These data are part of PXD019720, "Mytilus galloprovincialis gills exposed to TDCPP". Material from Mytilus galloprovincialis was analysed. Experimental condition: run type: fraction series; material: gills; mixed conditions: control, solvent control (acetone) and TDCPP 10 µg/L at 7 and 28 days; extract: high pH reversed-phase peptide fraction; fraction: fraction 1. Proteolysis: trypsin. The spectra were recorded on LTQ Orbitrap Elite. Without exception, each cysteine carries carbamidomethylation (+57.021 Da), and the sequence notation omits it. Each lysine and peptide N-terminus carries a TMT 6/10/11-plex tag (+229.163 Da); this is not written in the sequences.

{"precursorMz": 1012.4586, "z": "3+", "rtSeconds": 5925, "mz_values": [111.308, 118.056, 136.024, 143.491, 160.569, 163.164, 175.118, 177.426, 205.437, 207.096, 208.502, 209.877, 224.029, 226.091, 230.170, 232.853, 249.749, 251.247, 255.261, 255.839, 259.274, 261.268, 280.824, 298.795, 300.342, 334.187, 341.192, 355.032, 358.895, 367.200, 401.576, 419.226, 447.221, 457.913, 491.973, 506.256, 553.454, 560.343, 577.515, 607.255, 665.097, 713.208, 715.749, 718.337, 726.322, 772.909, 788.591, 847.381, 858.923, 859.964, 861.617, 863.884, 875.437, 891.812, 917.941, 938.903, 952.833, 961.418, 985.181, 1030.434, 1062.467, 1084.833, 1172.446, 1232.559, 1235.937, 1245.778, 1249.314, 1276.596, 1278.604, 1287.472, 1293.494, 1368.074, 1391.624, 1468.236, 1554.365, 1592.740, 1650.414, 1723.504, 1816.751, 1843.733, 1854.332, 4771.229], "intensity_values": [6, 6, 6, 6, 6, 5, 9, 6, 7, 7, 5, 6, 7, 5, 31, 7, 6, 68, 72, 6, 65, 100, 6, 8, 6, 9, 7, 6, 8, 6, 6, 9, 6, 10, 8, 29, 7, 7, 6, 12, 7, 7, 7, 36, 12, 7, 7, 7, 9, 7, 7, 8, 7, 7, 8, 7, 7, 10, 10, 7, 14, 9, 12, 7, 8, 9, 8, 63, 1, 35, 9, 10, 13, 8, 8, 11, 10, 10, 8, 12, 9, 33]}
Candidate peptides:
1. GCCFSSEDDKDTLTNEPDETTR | 0.99
PTMs: only the fixed ones
Calculated mass: 3034.3538 Da
Precursor error: +0.1 ppm
Protein match: Ragulator complex protein LAMTOR1 (MGAL_10B053715, A0A8B6EZ48)
Residues: 2-23
Taxon: Mytilus galloprovincialis
Measured neutral mass: 3034.354 Da
Order taken from the database: G1-C2, F4-D8, T12-L13, P17-D18, E19-T21
Fragment assignments: 175.118 y1 | 506.256 y4 | 718.337 y6 | 847.381 y7 | 961.418 y8 | 1062.467 y9 | 1276.596 y11 | 1391.624 y12 | 447.221 b2 | 607.255 b3 | 1172.446 b8 | 1287.472 b9 | 419.226 a2 | 230.170 whole tag